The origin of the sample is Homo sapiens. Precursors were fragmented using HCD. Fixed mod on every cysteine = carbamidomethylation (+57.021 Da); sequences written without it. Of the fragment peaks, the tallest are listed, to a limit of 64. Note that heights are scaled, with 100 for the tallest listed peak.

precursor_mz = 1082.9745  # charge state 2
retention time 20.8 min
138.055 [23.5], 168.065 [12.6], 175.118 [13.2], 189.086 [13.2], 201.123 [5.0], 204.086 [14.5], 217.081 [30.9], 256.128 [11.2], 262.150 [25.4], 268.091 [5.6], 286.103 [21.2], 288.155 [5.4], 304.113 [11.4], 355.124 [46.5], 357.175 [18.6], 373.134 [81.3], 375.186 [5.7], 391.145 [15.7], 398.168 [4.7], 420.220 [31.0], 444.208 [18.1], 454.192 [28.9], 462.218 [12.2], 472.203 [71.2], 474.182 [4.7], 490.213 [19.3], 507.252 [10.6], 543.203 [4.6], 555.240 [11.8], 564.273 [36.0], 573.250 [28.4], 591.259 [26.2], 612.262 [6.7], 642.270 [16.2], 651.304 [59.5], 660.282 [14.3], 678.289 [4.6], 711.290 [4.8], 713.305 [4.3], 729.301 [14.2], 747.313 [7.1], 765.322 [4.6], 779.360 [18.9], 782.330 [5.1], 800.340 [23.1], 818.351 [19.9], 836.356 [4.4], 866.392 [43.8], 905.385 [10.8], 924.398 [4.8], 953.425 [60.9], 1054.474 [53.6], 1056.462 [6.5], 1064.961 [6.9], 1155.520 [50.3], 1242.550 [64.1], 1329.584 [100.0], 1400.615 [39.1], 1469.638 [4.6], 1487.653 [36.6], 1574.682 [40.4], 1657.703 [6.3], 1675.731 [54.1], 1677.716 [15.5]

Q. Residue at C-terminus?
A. R = arginine.

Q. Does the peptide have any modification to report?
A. None.

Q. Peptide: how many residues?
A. It contains 23 residues.

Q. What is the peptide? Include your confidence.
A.
1. DTSSVTSSASSTTSSQSGSGTSR (confidence 0.99)

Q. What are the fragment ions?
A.
m/z 175.12: y1
m/z 189.09: a2
m/z 201.12: VT internal
m/z 217.08: b2
m/z 262.15: y2
m/z 286.10: b3-H2O
m/z 288.16: SVT internal
m/z 304.11: b3
m/z 373.13: b4-H2O
m/z 375.19: TSSV internal
m/z 391.15: b4
m/z 420.22: y4
m/z 462.22: a5
m/z 472.20: b5-H2O
m/z 490.21: b5
m/z 507.25: y5
m/z 564.27: y6
m/z 573.25: b6-H2O
m/z 591.26: b6
m/z 651.30: y7
m/z 660.28: b7-H2O
m/z 678.29: b7
m/z 747.31: b8-H2O
m/z 765.32: b8
m/z 779.36: y8
m/z 818.35: b9-H2O
m/z 836.36: b9
m/z 866.39: y9
m/z 905.39: b10-H2O
m/z 953.43: y10
m/z 1054.47: y11
m/z 1155.52: y12
m/z 1242.55: y13
m/z 1329.58: y14
m/z 1400.62: y15
m/z 1469.64: y16-H2O
m/z 1487.65: y16
m/z 1574.68: y17
m/z 1675.73: y18

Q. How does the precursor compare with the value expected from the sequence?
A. m/z calculated: 1082.9755. Resulting error: -0.9 ppm.

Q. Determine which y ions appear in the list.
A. y1, y2, y4, y5, y6, y7, y8, y9, y10, y11, y12, y13, y14, y15, y16, y17 and y18.

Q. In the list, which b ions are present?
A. b2, b3, b4, b5, b6, b7, b8 and b9.

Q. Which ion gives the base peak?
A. At m/z 1329.584 the ion is y14, which denotes the last 14 residues (SSTTSSQSGSGTSR), charge 1+.